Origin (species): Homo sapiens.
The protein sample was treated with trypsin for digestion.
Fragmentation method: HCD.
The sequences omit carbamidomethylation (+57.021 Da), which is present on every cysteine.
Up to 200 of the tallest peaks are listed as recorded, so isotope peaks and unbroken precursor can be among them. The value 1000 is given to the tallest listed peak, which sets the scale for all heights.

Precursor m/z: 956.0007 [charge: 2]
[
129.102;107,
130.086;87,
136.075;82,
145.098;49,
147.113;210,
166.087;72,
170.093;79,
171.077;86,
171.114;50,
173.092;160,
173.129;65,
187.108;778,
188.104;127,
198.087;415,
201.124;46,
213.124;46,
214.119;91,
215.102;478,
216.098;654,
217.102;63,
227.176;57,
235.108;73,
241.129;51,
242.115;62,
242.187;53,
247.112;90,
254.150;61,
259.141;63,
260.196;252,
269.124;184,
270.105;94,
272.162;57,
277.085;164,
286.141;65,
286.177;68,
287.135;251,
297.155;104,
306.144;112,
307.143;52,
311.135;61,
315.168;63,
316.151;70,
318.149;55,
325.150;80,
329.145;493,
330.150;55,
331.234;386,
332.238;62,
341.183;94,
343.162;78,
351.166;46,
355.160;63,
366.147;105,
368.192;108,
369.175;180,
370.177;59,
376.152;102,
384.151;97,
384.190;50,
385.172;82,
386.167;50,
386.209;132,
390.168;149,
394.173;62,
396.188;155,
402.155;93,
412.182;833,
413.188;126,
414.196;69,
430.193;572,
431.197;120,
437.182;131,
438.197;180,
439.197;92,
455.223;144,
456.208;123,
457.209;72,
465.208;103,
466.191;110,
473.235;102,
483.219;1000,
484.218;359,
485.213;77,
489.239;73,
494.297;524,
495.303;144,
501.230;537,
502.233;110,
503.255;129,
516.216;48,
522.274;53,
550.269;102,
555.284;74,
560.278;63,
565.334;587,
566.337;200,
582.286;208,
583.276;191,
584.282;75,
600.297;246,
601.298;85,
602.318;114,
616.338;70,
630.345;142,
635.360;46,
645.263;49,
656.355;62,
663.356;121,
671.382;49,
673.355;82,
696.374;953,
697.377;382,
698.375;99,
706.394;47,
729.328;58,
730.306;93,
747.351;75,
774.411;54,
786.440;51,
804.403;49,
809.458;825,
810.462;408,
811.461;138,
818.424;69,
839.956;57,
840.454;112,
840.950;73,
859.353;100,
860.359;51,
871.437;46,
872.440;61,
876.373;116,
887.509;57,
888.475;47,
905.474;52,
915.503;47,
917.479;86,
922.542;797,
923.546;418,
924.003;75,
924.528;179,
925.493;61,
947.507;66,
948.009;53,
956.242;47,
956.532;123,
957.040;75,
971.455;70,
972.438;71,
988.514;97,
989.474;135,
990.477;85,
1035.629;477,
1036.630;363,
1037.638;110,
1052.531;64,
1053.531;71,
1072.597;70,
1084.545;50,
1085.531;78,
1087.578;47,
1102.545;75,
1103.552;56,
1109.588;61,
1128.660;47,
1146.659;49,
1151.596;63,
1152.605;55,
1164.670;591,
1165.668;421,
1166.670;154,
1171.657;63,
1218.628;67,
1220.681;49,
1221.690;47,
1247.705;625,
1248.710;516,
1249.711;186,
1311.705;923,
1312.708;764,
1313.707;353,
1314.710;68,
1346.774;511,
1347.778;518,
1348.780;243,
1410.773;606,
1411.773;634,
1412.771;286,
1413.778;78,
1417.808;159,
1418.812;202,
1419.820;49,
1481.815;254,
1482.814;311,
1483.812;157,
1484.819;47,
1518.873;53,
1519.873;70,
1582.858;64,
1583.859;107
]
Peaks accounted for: y1 (147.113); y2 (260.196); y3 (331.234); y4 (494.297); y5 (565.334); y6 (696.374); y7 (809.458); y8 (922.542); y9 (1035.629); y10 (1164.670); y11 (1311.705); y11^2 (656.355); y12 (1410.773); y13 (1481.815); y14 (1582.858); b2 (215.102); b3 (329.145); b4 (430.193); b5 (501.230); b6 (600.297); b8 (876.373); b10 (1102.545); y1-18 (129.102); y1-17 (130.086); y2-18 (242.187); y10-18 (1146.659); y11-64 (1247.705); y12-64 (1346.774); y13-64 (1417.808); y15-18^2 (839.956); b3-18 (311.135); b4-18 (412.182); b5-18 (483.219); b6-18 (582.286); b6-17 (583.276); b7-18 (729.328); b7-17 (730.306); b8-17 (859.353); b9-18 (971.455); b9-17 (972.438); a2 (187.108); a5 (473.235); precursor-64^2 (924.003); internal TA-28 (145.098); internal AV (171.114); internal TA (173.092); internal NT-28 (188.104); internal NT-18 (198.087); internal VN (214.119); internal NT (216.098); internal LL (227.176); internal AY (235.108); internal VM(ox) (247.112); internal TAV-18 (254.150); internal NTA-18 (269.124); internal TAV (272.162); internal M(ox)E (277.085); internal NTA (287.135); internal VNT-18 (297.155); internal AYA (306.144); internal VNT (315.168); internal AVM(ox) (318.149); internal MAY (366.147); internal VM(ox)E (376.152); internal M(ox)EL (390.168); internal MAYA (437.182); internal VM(ox)EL (489.239); internal M(ox)ELL (503.255); immonium Y (136.075); internal NT iso1 (217.102); b3 iso1 (330.150); y3 iso1 (332.238); b4-18 iso1 (413.188); b4 iso1 (431.197); b5-18 iso1 (484.218); y4 iso1 (495.303); b5 iso1 (502.233); y5 iso1 (566.337); b6-17 iso1 (584.282); b6 iso1 (601.298); y6 iso1 (697.377); y6 iso2 (698.375); y7 iso1 (810.462); y7 iso2 (811.461); y15-18^2 iso1 (840.454); y15-18^2 iso2 (840.950); b8-17 iso1 (860.359); y8 iso1 (923.546); y9 iso1 (1036.630); y9 iso2 (1037.638); b10 iso1 (1103.552); y10 iso1 (1165.668); y10 iso2 (1166.670); y11-64 iso1 (1248.710); y11-64 iso2 (1249.711); y11 iso1 (1312.708); y11 iso2 (1313.707); y11 iso3 (1314.710); y12-64 iso1 (1347.778); y12-64 iso2 (1348.780); y12 iso1 (1411.773); y12 iso2 (1412.771); y12 iso3 (1413.778); y13-64 iso1 (1418.812); y13-64 iso2 (1419.820); y13 iso1 (1482.814); y13 iso2 (1483.812); y13 iso3 (1484.819); y14 iso1 (1583.859)
Interpretation: DVNTAVM(ox)ELLIMAYALK - 0.99
Mods: oxidation on M7
Calculated monoisotopic mass: 1909.9893 Da
Error: -1.3 ppm
Source protein: Phosphoribosyl pyrophosphate synthase-associated protein 1 (PRPSAP1, Q14558)
Position in protein: 69-85
Organism: Homo sapiens
Measured neutral mass: 1909.987 Da
Stretches of unproven order: D1-V2